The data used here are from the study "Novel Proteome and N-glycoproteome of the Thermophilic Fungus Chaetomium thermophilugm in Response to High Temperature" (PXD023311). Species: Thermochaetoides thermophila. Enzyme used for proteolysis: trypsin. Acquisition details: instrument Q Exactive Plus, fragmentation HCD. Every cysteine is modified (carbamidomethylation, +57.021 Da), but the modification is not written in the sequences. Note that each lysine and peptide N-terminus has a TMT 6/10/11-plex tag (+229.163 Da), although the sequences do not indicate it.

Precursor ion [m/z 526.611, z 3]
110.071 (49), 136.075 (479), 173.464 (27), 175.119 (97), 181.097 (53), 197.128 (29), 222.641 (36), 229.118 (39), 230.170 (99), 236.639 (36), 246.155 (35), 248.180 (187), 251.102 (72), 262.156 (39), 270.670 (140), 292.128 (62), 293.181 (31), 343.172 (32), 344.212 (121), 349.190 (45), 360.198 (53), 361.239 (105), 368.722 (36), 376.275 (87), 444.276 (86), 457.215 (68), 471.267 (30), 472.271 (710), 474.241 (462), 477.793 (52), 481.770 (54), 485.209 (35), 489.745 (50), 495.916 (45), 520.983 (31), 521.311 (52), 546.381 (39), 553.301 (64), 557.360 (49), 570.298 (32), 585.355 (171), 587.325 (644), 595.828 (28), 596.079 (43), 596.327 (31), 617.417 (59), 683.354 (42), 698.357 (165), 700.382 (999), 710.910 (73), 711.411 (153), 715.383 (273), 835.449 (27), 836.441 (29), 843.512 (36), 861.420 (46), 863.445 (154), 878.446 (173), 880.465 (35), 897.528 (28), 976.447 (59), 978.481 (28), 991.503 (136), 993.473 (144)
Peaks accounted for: 136.08 Imm-Y, 175.12 y1, 229.12 internal-ID, 230.17 intact tag, 246.16 y2, 292.13 internal-YQ, 343.17 y3-NH3, 344.21 b1, 360.20 y3, 444.28 a2, 457.22 y4-NH3, 472.27 b2, 474.24 y4, 557.36 a3, 570.30 y5-NH3, 585.36 b3, 587.33 y5, 683.35 b4-NH3, 698.36 y6-NH3, 700.38 b4, 715.38 y6, 835.45 a5, 861.42 y7-NH3, 863.45 b5, 878.45 y7, 976.45 y8-NH3, 991.50 b6, 993.47 y8
Ranking:
#1 NQIDYQINNAR	confident
Elemental formula: C64[13C]4H109N20[15N]O22
Explained intensity: 74%
Bonds covered: 10 of 10
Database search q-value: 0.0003
Protein match: Endocytosis protein 3 (CTHT_0038390, G0S8K3)
Location: 227-237
Taxon: Chaetomium thermophilum
Stretches of unproven order: none